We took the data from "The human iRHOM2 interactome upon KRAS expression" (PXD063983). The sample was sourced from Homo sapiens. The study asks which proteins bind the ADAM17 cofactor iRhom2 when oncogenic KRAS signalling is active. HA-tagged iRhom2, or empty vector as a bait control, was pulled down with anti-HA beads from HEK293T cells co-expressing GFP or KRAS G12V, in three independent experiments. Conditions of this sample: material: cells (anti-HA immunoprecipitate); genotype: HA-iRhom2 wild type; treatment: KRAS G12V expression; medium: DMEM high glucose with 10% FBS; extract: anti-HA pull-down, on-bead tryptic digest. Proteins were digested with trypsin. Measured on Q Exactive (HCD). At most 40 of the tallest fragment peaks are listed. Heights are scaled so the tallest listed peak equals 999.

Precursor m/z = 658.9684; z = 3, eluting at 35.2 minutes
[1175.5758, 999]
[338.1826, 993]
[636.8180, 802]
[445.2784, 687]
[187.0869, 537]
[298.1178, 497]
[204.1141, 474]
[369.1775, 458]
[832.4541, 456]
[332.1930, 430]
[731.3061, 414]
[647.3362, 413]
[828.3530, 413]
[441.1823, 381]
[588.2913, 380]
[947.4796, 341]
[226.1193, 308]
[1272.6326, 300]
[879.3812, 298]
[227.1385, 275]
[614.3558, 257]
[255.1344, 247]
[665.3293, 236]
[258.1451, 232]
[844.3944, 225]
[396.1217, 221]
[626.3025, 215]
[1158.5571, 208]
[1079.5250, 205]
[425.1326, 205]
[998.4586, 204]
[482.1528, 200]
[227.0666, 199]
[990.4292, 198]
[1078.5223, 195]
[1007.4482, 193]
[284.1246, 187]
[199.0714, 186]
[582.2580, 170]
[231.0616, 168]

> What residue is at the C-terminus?
K = lysine.

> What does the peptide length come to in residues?
Length: 17 residues.

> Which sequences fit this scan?
WQDDTGPPMDK(+57.02)SDLGQK [probable]

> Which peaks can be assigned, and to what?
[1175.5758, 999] [y10]
[338.1826, 993] [unassigned]
[636.8180, 802] [y11^2]
[445.2784, 687] [y4]
[187.0869, 537] [unassigned]
[298.1178, 497] [b2-17]
[204.1141, 474] [unassigned]
[369.1775, 458] [unassigned]
[832.4541, 456] [y7]
[332.1930, 430] [y3]
[731.3061, 414] [PMDK(+57.02)SD internal]
[647.3362, 413] [y6]
[828.3530, 413] [unassigned]
[441.1823, 381] [PPMD internal]
[588.2913, 380] [y10^2]
[947.4796, 341] [y8]
[226.1193, 308] [unassigned]
[1272.6326, 300] [y11]
[879.3812, 298] [unassigned]
[227.1385, 275] [unassigned]
[614.3558, 257] [unassigned]
[255.1344, 247] [unassigned]
[665.3293, 236] [y12^2]
[258.1451, 232] [y2-17]
[844.3944, 225] [unassigned]
[396.1217, 221] [unassigned]
[626.3025, 215] [PPMDK(+57.02) internal]
[1158.5571, 208] [y10-17]
[1079.5250, 205] [y9 iso1]
[425.1326, 205] [unassigned]
[998.4586, 204] [unassigned]
[482.1528, 200] [unassigned]
[227.0666, 199] [unassigned]
[990.4292, 198] [unassigned]
[1078.5223, 195] [y9]
[1007.4482, 193] [unassigned]
[284.1246, 187] [unassigned]
[199.0714, 186] [unassigned]
[582.2580, 170] [unassigned]
[231.0616, 168] [DD internal]